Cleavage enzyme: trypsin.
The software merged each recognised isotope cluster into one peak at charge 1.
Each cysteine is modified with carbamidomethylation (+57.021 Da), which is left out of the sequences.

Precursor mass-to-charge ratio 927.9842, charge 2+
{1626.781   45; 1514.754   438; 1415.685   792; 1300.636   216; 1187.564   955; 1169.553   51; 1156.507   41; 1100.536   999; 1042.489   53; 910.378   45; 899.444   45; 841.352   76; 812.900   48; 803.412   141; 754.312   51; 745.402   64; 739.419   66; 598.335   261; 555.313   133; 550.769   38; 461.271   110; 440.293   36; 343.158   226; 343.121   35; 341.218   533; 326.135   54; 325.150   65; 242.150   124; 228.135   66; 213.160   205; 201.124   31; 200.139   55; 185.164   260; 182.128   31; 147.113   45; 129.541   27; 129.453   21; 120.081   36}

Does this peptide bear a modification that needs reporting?
Negative.

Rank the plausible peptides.
VIQVDISPEEFHNSIK - 0.99

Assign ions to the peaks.
120.081,imm(F)
147.113,y_1
185.164,a_2
200.139,int QV-CO
201.124,int IS
213.160,b_2
228.135,int QV
242.150,int IQ
341.218,b_3
343.158,int QVD
440.293,b_4
461.271,y_4
550.769,y_9(2+)
555.313,b_5
598.335,y_5
745.402,y_6
754.312,int PEEFHN
812.900,y_14-H2O(2+)
1100.536,y_9
1169.553,y_10-H2O
1187.564,y_10
1300.636,y_11
1415.685,y_12
1514.754,y_13

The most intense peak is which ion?
That peak, m/z 1100.536, is y_9: the last 9 residues (PEEFHNSIK), charge 1+.

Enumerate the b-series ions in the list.
b2, b3, b4 and b5.

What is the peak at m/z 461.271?
The signal at m/z 461.271 corresponds to y_4, namely the last 4 residues (NSIK), charge 1+.